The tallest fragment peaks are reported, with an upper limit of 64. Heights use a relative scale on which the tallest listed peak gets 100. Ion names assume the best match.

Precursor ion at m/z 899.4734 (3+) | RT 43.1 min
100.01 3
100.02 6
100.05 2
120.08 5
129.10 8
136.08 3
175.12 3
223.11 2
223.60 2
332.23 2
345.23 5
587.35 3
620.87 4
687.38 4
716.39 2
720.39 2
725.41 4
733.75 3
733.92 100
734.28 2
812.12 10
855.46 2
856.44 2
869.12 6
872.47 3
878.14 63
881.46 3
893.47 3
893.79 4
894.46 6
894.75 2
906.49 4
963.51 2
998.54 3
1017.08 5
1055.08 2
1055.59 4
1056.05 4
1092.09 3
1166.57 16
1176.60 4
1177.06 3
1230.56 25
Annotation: y1 +R 175.12 | y3 +LG 345.23 | y5 +LE 587.35 | y6 +E 716.39 | y11++ 620.87 | y13++ +PE 733.92 | y19++ 1017.08 | y22+++ +MNR 812.12 | b11 1230.56 | b21++ 1176.60 | y13-NH3++ 725.41 | b11-CH4SO 1166.57 | prec-CH4SO+++ 878.14 | prec-H2O+++ 893.47 | prec-NH3+++ 893.79
ID: M[Oxidation]DMNRPLAAVDPEIARAIELELGR, probability 60%; else MDM[Oxidation]NRPLAAVDPEIARAIELELGR, probability 30%
Localization is not certain.
Observed mass: 2695.398 Da

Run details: Source organism: Desulfofundulus sp. TPOSR. Sample conditions: strain: TPOSR (DSM 110707); genome: GCF_011393055.1; material: cells; treatment: lactate (20 mM) as electron donor; time: mid-exponential phase. The peptides come from proteins digested with trypsin. Measured on Orbitrap Exploris 480 (HCD).